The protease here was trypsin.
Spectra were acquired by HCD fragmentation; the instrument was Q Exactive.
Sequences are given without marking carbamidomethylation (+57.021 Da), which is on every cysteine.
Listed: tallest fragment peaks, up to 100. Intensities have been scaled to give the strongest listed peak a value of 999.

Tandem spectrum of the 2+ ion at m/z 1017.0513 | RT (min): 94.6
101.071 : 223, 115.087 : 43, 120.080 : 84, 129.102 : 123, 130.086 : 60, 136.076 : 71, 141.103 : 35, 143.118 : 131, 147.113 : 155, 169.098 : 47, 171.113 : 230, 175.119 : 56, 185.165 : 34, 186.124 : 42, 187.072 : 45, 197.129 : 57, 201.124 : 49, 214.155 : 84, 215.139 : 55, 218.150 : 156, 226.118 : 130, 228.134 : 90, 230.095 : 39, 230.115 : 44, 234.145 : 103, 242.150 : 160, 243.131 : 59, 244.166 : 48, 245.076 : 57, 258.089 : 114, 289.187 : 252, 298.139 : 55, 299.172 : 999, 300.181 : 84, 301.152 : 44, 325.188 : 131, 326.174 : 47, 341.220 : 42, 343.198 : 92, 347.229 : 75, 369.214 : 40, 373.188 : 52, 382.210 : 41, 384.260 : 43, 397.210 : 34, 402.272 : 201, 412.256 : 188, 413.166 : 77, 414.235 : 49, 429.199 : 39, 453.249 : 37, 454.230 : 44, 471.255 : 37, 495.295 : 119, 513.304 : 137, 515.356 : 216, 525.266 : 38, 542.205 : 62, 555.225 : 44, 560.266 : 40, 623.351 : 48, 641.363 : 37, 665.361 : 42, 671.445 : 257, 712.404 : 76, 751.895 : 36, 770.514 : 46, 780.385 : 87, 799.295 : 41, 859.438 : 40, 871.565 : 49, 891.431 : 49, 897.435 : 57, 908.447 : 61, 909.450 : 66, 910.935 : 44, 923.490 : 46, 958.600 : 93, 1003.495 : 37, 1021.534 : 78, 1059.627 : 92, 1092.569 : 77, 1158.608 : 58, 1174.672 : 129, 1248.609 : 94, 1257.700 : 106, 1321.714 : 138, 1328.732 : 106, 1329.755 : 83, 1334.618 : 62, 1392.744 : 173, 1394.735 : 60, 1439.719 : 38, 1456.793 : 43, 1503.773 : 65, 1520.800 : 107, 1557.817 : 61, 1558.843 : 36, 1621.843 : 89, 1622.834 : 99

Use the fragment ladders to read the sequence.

Precursor m/z = 1017.0513, charge = 2+, neutral mass = 2032.088 Da.

y series, reading in from the C-terminus, initial value water plus a proton (19.018):
y1 147.113: +128.095 = K
y2 218.150: +71.037 = A
y3 289.187: +71.037 = A
y4 402.272: +113.085 = L/I
y5 515.356: +113.084 = L/I
y? 671.445: +156.089 = a gap (could be R, or G + V, in either order)
y? 770.514: +99.069 = V
y? 871.565: +101.051 = T
y? 958.600: +87.035 = S
y? 1174.672: +216.072 = a gap (could be D + T, or E + S, in either order)
y? 1321.714: +147.042 = M(+15.99)
y? 1392.744: +71.030 = A
y? 1520.800: +128.056 = Q
y? 1621.843: +101.043 = T
Last y ion to whole peptide (MH+): 411.25 = a stretch that the mass alone does not identify

b ladder, starting at 1.007 for a proton, read from the N-terminus:
b2 171.113: +170.106 = a gap (could be A + V, or G + L/I, in either order)
b3 299.172: +128.059 = Q
b4 412.256: +113.084 = L/I
b5 513.304: +101.048 = T
b6 641.363: +128.059 = Q
b7 712.404: +71.041 = A
b8 859.438: +147.034 = M(+15.99)

Sequence with mass gaps: <170.106>QLTQAM[Oxidation]<216.072>STV<156.089>LLAAK. Any L could be I.

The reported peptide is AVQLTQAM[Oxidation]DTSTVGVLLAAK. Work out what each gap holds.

The gap of 170.106 is AV, calculated 170.106.
The gap of 216.072 is DT, calculated 216.075.
The gap of 156.089 is GV, calculated 156.090.
Peptide mass: 2032.087 Da (calculated).

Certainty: confident
Identified fragments:
y1+	147.11
y2+	218.15
y3+	289.19
y4+	402.27
y5+	515.36
y7+	671.45
y8+	770.51
y9+	871.57
y10+	958.60
y12+	1174.67
y13+	1321.71
y14+	1392.74
y15+	1520.80
y16+	1621.84
b2+	171.11
b3+	299.17
b4+	412.26
b5+	513.30
b6+	641.36
b7+	712.40
b8+	859.44
y1-H2O+	129.10
y1-NH3+	130.09
y2-NH3+	201.12
y4-H2O+	384.26
y13-CH4SO+	1257.70
y15-CH4SO+	1456.79
y15-NH3+	1503.77
y15-H2O++	751.90
y18-NH3++	923.49
b5-H2O+	495.30
b6-H2O+	623.35
a2+	143.12
internal LT-H2O	197.13
internal QL-CO	214.16
internal LT	215.14
internal VQ	228.13
internal TQ	230.12
internal QL	242.15
internal TQA	301.15
internal QLT-H2O	325.19
internal VQL	341.22
internal QLT	343.20
internal LTQA	414.24
internal QLTQ	471.26
immonium Q	101.07
y16+ isotope	1622.83